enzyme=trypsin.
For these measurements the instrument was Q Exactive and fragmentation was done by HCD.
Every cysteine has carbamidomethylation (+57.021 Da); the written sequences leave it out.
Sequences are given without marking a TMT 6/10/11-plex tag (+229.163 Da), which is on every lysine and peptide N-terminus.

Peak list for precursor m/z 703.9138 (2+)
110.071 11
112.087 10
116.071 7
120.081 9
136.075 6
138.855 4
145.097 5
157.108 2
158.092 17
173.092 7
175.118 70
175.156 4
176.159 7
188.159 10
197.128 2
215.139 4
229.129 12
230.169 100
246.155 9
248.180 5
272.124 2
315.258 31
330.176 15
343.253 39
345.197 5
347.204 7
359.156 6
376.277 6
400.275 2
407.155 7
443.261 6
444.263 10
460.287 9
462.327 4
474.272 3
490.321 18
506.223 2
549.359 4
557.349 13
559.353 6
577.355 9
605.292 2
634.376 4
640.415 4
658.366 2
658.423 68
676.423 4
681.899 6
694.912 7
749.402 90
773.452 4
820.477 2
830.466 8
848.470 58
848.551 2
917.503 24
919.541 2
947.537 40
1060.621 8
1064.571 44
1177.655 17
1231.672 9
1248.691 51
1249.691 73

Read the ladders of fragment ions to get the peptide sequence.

Precursor: m/z 703.9138; charge: 2+; neutral mass: 1405.813 Da.

Beginning at water plus a proton (19.018), read the y ions from the C-terminus:
y1 175.118: +156.100 = R
y2 246.155: +71.037 = A
y3 347.204: +101.049 = T
y4 460.287: +113.083 = L/I
y5 559.353: +99.066 = V
y6 658.423: +99.070 = V
y7 773.452: +115.029 = D
y8 830.466: +57.014 = G
y9 917.503: +87.037 = S
y10 1064.571: +147.068 = F
Step from the final y ion to the whole peptide (MH+): 342.25 = L/I with the terminal +229.16

With a proton (1.007) as the starting point, the b ladder from the N-terminus reads:
b1 343.253: +342.246 = L/I with the terminal +229.16
b2 490.321: +147.068 = F
b3 577.355: +87.034 = S
b4 634.376: +57.021 = G
b5 749.402: +115.026 = D
b6 848.470: +99.068 = V
b7 947.537: +99.067 = V
b8 1060.621: +113.084 = L/I
Mass difference, last b ion to MH+ minus H2O: 328.19 = a gap, left open

Calculated mass 1405.813 Da; matched peptide LFSGDVVLTAR. The ladders do not distinguish L from I.

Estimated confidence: 0.99
Peak labels: [(112.09, "Imm-R-NH3"), (120.08, "Imm-F"), (145.10, "internal TA-CO"), (157.11, "y1-H2O"), (158.09, "y1-NH3"), (173.09, "internal TA"), (175.12, "y1"), (197.13, "internal LT-H2O"), (215.14, "internal LT"), (229.13, "y2-NH3"), (230.17, "tag ion"), (246.16, "y2"), (272.12, "internal GDV"), (315.26, "a1"), (330.18, "y3-NH3"), (343.25, "b1"), (347.20, "y3"), (359.16, "internal SGDV"), (407.16, "internal FSGD"), (443.26, "y4-NH3"), (460.29, "y4"), (462.33, "a2"), (490.32, "b2"), (549.36, "a3"), (559.35, "y5"), (577.36, "b3"), (634.38, "b4"), (640.42, "y6-H2O"), (658.42, "y6"), (694.91, "precursor-H2O²⁺"), (749.40, "b5"), (773.45, "y7"), (820.48, "a6"), (830.47, "y8"), (848.47, "b6"), (917.50, "y9"), (919.54, "a7"), (947.54, "b7"), (1060.62, "b8"), (1064.57, "y10")]